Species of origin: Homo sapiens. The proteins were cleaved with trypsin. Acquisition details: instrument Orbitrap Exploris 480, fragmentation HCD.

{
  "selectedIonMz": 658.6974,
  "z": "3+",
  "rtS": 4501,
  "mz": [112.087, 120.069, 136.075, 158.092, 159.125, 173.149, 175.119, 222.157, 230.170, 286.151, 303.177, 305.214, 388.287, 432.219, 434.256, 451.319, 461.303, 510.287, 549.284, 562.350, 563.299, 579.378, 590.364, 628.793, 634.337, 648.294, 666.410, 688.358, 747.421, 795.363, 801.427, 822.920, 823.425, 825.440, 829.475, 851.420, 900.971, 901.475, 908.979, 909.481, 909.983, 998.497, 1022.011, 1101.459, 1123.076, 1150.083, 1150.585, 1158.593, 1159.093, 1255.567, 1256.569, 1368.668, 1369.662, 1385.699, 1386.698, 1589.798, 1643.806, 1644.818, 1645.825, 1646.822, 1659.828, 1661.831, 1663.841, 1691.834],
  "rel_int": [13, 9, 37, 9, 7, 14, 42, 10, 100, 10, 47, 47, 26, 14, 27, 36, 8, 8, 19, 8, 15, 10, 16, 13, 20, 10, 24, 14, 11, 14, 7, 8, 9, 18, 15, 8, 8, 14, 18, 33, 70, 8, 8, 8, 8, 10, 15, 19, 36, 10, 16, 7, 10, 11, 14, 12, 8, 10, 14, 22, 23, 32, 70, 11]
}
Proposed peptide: (+304.21)-EEAIK(+304.21)FSEEQR
Posterior probability: 99%
Elemental formula: C74[13C]14H142N18[15N]4O28; Precursor error: -0.6 ppm; Cleavages seen: 9 of 10; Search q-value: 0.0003; Protein match: X-ray repair cross-complementing protein 5 (XRCC5, P13010); Location: 644-654; Organism: Homo sapiens; Measured neutral mass: 1973.070 Da; Order not fixed by the main ion series: S7-E8
Marked peaks: 112.09: imm(R-NH3) | 158.09: y1-NH3 | 175.12: y1 | 286.15: y2-NH3 | 303.18: y2 | 305.21: tag ion | 432.22: y3 | 434.26: b1 | 563.30: b2 | 590.36: b5^2 | 634.34: b3 | 648.29: y5 | 747.42: b4 | 795.36: y6